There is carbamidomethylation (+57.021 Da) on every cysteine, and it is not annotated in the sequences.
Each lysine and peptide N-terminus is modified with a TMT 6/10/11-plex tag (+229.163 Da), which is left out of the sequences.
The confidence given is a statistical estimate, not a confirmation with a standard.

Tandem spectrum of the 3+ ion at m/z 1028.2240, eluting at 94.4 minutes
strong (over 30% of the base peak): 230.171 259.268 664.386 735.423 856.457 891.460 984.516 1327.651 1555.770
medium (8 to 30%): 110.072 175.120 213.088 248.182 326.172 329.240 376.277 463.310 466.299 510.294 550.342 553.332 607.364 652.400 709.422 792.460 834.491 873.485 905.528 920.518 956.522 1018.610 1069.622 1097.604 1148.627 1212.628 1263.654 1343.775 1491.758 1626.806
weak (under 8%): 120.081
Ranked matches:
1. VHSVGM[Oxidation]QLDDIDAIPDIIAVAGGSSK (confidence 0.99)
Modifications: oxidation on M6
Chemical formula: C128[13C]8H226N32[15N]2O44S
Error: +2.6 ppm
Intensity explained: 78%
Protein's organism: Bacillus subtilis
Fragment matches:
m/z 110.072: immonium H
m/z 213.088: internal PD
m/z 230.171: whole tag
m/z 326.172: internal IPD
m/z 329.240: b(1)
m/z 376.277: y(1)
m/z 463.310: y(2)
m/z 466.299: b(2)
m/z 510.294: internal PDIIA
m/z 550.342: y(3)
m/z 553.332: b(3)
m/z 607.364: y(4)
m/z 652.400: b(4)
m/z 664.386: y(5)
m/z 709.422: b(5)
m/z 735.423: y(6)
m/z 792.460: b(6)-CH4SO
m/z 834.491: y(7)
m/z 856.457: b(6)
m/z 905.528: y(8)
m/z 920.518: b(7)-CH4SO
m/z 956.522: a(7)
m/z 984.516: b(7)
m/z 1018.610: y(9)
m/z 1097.604: b(8)
m/z 1148.627: b(9)-CH4SO
m/z 1212.628: b(9)
m/z 1263.654: b(10)-CH4SO
m/z 1327.651: b(10)
m/z 1343.775: y(12)
m/z 1555.770: b(12)
m/z 1626.806: b(13)

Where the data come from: The sample was sourced from Bacillus subtilis PY79. The digestion used trypsin. The mass spectrometer used for acquisition was Orbitrap Fusion.